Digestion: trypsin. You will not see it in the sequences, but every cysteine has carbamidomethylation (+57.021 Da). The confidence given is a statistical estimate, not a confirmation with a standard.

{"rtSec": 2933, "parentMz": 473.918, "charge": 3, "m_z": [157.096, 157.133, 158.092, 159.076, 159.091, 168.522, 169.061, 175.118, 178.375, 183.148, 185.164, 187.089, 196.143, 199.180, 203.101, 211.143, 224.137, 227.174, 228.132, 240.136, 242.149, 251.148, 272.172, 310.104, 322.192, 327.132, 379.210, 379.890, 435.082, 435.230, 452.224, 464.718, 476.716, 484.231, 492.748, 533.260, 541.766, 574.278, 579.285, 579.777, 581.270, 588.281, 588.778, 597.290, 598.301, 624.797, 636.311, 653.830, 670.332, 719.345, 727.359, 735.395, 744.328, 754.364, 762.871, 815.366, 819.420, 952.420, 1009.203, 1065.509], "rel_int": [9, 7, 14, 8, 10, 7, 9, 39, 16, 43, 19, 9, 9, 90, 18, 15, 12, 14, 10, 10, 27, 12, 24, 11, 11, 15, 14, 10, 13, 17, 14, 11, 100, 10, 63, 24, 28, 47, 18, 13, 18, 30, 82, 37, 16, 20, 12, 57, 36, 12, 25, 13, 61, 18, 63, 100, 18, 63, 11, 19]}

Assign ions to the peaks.
y7^2+	476.716
y6	815.366
a2	199.180
y9-NH3^2+	588.778
y7	952.420
y5	744.328
y10^2+	653.830
y1	175.118
y9^2+	597.290
y9-H2O^2+	588.281
internal-LQ	242.149
y8^2+	533.260
y8	1065.509
y4	581.270
y3	452.224
b2	227.174
internal-QLH	379.210
y1-NH3	158.092
internal-LH	251.148

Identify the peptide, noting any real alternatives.
1. LLQLHAYENYR (prob. 0.99)

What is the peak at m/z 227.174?
mz=227.174; ion=b2; description=the first 2 residues (LL), charge 1+

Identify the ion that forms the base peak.
The peak at m/z 476.716 comes from y7^2+, that is, the last 7 residues (HAYENYR), charge 2+.

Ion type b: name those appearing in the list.
b2.